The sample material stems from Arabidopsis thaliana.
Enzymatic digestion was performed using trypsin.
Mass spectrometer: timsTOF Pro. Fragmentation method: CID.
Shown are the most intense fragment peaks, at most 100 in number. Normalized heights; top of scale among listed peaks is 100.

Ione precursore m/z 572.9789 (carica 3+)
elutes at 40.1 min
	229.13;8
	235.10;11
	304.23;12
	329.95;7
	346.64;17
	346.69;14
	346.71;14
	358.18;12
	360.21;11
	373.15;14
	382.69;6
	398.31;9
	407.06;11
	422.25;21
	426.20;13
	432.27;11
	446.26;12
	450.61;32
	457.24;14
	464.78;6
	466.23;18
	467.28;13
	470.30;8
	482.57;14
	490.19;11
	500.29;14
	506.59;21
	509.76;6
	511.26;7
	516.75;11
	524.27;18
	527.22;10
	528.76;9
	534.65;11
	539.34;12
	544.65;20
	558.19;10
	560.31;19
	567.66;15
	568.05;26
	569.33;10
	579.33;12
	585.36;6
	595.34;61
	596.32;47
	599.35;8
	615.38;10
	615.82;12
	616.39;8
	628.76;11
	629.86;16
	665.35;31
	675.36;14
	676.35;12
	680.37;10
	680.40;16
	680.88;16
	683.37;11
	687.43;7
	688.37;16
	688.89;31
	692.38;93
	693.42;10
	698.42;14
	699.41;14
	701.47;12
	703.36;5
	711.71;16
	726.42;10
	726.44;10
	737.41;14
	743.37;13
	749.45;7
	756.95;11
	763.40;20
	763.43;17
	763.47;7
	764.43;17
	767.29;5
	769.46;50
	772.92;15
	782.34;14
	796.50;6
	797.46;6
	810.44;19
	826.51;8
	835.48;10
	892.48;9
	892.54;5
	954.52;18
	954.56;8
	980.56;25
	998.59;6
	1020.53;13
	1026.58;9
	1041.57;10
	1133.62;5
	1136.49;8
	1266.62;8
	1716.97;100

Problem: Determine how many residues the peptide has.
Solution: Number of residues: 15.

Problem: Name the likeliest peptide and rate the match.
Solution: N(deam)LIKEVAGQAPYEKR, probability 0.98

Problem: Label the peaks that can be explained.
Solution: 346.69 y5(2+); 466.23 y8-NH3(2+); 470.30 b4; 595.34 y4; 599.35 b5; 615.82 y11-NH3(2+); 675.36 y5-NH3; 680.40 b6-H2O; 688.37 y12(2+); 692.38 y5; 698.42 b6; 763.40 y6; 769.46 b7; 954.52 b9

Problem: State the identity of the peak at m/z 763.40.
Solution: The ion observed at m/z 763.40 is y6. It represents the last 6 residues (APYEKR), charge 1+.

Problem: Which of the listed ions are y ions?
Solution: y4, y5, y6 and y12.

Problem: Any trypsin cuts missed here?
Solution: The number of missed sites is 2: after K4 and K14.